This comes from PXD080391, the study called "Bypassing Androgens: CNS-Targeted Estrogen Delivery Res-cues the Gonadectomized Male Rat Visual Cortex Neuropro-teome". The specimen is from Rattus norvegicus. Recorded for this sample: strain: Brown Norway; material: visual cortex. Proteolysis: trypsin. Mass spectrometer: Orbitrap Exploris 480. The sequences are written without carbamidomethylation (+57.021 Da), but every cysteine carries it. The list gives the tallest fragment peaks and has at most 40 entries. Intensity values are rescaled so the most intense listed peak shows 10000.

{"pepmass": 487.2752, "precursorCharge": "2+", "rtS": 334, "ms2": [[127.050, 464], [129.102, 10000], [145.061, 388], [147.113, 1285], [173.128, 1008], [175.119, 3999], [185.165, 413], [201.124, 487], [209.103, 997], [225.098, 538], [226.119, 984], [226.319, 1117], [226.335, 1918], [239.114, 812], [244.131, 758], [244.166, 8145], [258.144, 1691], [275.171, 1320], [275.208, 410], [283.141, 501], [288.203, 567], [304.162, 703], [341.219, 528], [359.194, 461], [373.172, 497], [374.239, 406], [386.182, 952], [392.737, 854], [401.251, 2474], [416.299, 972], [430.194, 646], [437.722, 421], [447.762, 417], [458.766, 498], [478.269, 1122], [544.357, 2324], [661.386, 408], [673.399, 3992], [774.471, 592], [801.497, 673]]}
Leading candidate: GDKEQKLR
Conf.: 99%
Also possible: none
Mods: none | Calculated mass: 972.5352 Da | Precursor mass error: +0.6 ppm | Intensity explained: 34% | Cleavages seen: 7 of 7 | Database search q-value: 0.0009
Peak assignments:
175.119 → y1
673.399 → y5
401.251 → y6++
544.357 → y4
478.269 → parent-H2O++
416.299 → y3
392.737 → y6-NH3++
801.497 → y6
430.194 → b4
288.203 → y2
283.141 → b3-H2O
458.766 → y7++
373.172 → internal-DKE
145.061 → a2